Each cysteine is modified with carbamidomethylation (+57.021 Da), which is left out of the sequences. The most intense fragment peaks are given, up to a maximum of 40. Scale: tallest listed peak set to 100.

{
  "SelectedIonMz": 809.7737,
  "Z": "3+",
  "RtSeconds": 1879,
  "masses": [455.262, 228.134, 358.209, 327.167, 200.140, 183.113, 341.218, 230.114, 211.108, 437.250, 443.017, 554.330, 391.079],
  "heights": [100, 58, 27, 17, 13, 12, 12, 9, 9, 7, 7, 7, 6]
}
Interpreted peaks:
358.21 y4
455.26 y5
228.13 b2
341.22 b3
554.33 b5
211.11 b2-NH3
200.14 a2
230.11 int TQ
Candidate: INLVNTFSHYITGALTQVPPGGK - 0.60
Neutral mass: 2426.299 Da

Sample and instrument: Cleaved with trypsin. Run on Q Exactive.